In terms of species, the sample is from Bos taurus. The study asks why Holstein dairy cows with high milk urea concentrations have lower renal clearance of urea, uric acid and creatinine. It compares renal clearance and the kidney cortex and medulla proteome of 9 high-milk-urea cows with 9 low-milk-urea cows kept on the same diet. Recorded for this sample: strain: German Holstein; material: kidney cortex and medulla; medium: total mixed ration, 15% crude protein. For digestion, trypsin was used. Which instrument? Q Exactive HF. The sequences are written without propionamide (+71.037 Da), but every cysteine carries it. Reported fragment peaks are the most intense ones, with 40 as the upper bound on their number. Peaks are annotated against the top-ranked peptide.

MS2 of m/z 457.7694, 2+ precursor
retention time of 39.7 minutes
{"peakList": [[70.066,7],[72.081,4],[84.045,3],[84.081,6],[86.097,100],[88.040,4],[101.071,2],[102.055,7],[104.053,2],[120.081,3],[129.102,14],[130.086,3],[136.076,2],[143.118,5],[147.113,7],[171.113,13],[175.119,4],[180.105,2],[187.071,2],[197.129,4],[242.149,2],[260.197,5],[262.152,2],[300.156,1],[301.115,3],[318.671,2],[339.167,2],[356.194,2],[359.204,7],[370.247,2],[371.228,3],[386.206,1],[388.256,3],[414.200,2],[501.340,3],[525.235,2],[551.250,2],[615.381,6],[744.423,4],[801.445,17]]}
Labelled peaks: 147.113 is y(1) | 260.197 is y(2) | 388.256 is y(3) | 501.340 is y(4) | 615.381 is y(5) | 744.423 is y(6) | 801.445 is y(7) | 171.113 is b(2) | 300.156 is b(3) | 414.200 is b(4) | 129.102 is y(1)-18 | 130.086 is y(1)-17 | 370.247 is y(3)-18 | 371.228 is y(3)-17 | 143.118 is a(2) | 386.206 is a(4) | 187.071 is internal GE | 242.149 is internal LQ | 301.115 is internal GEN | 356.194 is internal NLQ | 84.045 is immonium E-18 | 84.081 is immonium K-17 | 86.097 is immonium L/I | 101.071 is immonium Q | 102.055 is immonium E
Candidate peptides:
* LGENLQLK, probability 0.99
Mods: none; Calculated monoisotopic mass: 913.5233 Da; Precursor error: +1.1 ppm; Explained intensity: 82%; Bonds covered: 7 of 7; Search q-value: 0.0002; From protein: Isocitrate dehydrogenase [NADP] cytoplasmic (IDH1, Q9XSG3); Residues: 401-408; Species: Bos taurus; Order not shown by the fragments: none